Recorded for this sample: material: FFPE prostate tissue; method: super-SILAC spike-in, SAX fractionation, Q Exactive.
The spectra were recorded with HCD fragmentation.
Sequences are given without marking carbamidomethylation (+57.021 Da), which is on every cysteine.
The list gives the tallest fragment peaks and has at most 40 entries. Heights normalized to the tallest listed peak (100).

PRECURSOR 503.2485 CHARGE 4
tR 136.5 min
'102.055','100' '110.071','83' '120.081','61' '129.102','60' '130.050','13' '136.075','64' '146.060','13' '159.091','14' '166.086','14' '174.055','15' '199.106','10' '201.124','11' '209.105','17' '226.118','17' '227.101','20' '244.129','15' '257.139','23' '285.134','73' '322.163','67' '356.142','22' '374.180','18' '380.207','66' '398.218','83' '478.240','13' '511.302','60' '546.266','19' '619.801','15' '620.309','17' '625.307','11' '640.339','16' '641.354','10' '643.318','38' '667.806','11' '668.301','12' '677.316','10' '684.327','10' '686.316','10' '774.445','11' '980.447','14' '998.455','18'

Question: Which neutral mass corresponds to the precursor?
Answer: 2008.965 Da, where the mass equals 4 times (m/z − 1.00728).

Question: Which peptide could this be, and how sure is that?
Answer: HFLLEEDKPEEPTAHAF
Confidence: 99%
Other contenders: none

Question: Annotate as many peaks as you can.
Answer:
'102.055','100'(Imm-E) '110.071','83'(Imm-H) '120.081','61'(Imm-F) '129.102','60'(?) '130.050','13'(?) '136.075','64'(?) '146.060','13'(?) '159.091','14'(?) '166.086','14'(y1+) '174.055','15'(?) '199.106','10'(int(PT)) '201.124','11'(?) '209.105','17'(int(AH)) '226.118','17'(?) '227.101','20'(int(PE)) '244.129','15'(int(DK)) '257.139','23'(a2+) '285.134','73'(b2+) '322.163','67'(y6++) '356.142','22'(int(PEE)) '374.180','18'(y3+) '380.207','66'(b3-H2O+) '398.218','83'(b3+) '478.240','13'(int(PTAHA)) '511.302','60'(b4+) '546.266','19'(y5+) '619.801','15'(b10++) '620.309','17'(?) '625.307','11'(y6-H2O+) '640.339','16'(b5+) '641.354','10'(?) '643.318','38'(y6+) '667.806','11'(?) '668.301','12'(?) '677.316','10'(?) '684.327','10'(b11++) '686.316','10'(?) '774.445','11'(?) '980.447','14'(y9-H2O+) '998.455','18'(y9+)

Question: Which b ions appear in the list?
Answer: b2, b3, b4, b5, b10 and b11.

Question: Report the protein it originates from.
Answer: Fatty acid synthase (FASN, P49327), residues 1516 to 1532.

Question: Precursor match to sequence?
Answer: The calculated value is m/z 503.2455, and the resulting error is +5.9 ppm.

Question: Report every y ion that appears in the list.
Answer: y1, y3, y5, y6 and y9.